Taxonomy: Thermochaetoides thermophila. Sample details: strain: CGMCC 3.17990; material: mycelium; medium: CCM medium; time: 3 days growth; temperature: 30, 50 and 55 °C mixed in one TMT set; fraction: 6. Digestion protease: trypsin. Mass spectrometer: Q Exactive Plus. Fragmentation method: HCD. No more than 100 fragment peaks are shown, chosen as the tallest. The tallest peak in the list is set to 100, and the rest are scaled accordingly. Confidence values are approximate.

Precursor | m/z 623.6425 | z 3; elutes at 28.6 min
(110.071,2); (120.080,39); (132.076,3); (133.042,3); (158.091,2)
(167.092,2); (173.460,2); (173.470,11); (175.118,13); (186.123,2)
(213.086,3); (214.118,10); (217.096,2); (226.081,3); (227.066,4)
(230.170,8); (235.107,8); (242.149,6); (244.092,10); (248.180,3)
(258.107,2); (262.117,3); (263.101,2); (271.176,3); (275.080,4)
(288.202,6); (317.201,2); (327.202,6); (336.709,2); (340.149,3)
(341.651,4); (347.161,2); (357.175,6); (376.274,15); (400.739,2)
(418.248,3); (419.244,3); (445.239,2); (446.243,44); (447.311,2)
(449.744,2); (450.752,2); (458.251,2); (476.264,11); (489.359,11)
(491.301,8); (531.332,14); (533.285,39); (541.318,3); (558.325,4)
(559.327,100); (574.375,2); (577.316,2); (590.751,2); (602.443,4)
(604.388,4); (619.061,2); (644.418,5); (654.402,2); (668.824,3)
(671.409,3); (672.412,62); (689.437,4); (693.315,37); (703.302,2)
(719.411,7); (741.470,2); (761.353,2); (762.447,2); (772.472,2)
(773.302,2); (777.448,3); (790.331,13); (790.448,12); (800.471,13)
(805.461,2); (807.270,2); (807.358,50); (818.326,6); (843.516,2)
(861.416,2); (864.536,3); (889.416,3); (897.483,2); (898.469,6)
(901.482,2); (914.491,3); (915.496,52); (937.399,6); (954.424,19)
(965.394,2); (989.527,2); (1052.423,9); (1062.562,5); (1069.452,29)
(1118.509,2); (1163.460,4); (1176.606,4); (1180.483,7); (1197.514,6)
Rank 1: [+229.1629]-SEILQDFNC[+57.0215]GGMLR [very strong, 99%]
Theoretical neutral mass: 1867.9123 Da | Mass error: -3.6 ppm | Intensity explained: 77% | Bond coverage: 13 of 13 | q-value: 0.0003 | Protein match: L-asparaginase-like protein (CTHT_0041660, G0SAB3) | Measured neutral mass: 1867.906 Da
Peak identities:
120.080 → F immonium
133.042 → C(cam) immonium
158.091 → y(1)-NH3
175.118 → y(1)
230.170 → tag ion
235.107 → DF-CO internal
242.149 → LQ internal
244.092 → QD internal
262.117 → FN internal
263.101 → DF internal
271.176 → y(2)-NH3
275.080 → NC[+57.0215] internal
288.202 → y(2)
317.201 → b(1)
347.161 → y(6)^2
357.175 → LQD internal
418.248 → a(2)
419.244 → y(3)
446.243 → b(2)
458.251 → y(4)-H2O
476.264 → y(4)
531.332 → a(3)
533.285 → y(5)
541.318 → b(3)-H2O
559.327 → b(3)
590.751 → y(10)-NH3^2
644.418 → a(4)
654.402 → b(4)-H2O
672.412 → b(4)
693.315 → y(6)
772.472 → a(5)
790.331 → y(7)-NH3
800.471 → b(5)
807.358 → y(7)
897.483 → b(6)-H2O
898.469 → b(6)-NH3
915.496 → b(6)
937.399 → y(8)-NH3
954.424 → y(8)
1052.423 → y(9)-NH3
1062.562 → b(7)
1069.452 → y(9)
1176.606 → b(8)
1180.483 → y(10)-NH3
1197.514 → y(10)